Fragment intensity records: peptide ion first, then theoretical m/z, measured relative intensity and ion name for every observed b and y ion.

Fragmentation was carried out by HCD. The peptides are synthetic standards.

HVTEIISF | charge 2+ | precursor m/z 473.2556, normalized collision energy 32
(166.086, 100) "y1";(580.309, 85) "b5";(253.118, 72) "y2";(467.225, 54) "b4";(237.135, 43) "b2";(693.393, 21) "b6";(338.182, 7) "b3";(390.716, 5) "b7 2+";(780.425, 4) "b7"

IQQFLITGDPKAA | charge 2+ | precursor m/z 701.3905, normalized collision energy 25
(386.240, 100) "y4";(242.150, 90) "b2";(1160.631, 76) "y11";(659.336, 62) "y7";(772.420, 62) "y8";(370.208, 43) "b3";(1032.572, 43) "y10";(558.288, 29) "y6";(885.504, 29) "y9";(517.277, 24) "b4";
(630.361, 24) "b5";(743.445, 24) "b6";(161.092, 19) "y2";(644.848, 19) "y12 2+";(580.819, 14) "y11 2+";(501.267, 10) "y5";(1016.541, 10) "b9"

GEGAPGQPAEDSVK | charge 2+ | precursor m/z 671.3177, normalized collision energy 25
(514.256, 100) "y10 2+";(1027.505, 74) "y10";(745.373, 35) "y7";(315.130, 22) "b4";(244.093, 20) "b3";(597.263, 7) "b7";(930.453, 6) "y9";(187.071, 5) "b2";(549.775, 5) "y11 2+";(578.286, 3) "y12 2+";
(1155.564, 3) "y12";(333.213, 2) "y3";(412.183, 2) "b5";(448.240, 2) "y4";(469.204, 2) "b6";(873.431, 2) "y8";(147.113, 1) "y1";(577.283, 1) "y5"